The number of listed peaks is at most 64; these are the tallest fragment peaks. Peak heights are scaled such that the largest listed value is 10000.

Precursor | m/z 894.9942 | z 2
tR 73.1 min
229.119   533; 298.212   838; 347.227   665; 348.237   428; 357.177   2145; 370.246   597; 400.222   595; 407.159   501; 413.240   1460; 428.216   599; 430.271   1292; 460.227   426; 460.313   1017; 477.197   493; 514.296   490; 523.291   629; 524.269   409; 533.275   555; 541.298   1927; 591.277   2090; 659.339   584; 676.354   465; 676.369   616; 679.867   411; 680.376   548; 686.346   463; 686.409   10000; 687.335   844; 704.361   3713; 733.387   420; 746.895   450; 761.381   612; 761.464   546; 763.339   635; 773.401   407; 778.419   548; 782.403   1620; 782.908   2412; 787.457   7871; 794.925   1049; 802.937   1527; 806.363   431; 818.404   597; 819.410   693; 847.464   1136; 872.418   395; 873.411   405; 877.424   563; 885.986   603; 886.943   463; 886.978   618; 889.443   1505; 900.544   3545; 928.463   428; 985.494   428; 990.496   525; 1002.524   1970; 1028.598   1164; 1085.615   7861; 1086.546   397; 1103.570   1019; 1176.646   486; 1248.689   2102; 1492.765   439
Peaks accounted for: none
Rank 1: no reliable match
Precursor neutral mass: 1787.974 Da

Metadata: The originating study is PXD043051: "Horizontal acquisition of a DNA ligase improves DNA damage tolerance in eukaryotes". The sample analysed here came from Adineta vaga. Conditions of this sample: material: whole animal soluble protein extract. Enzyme: trypsin. The instrument used was timsTOF Pro.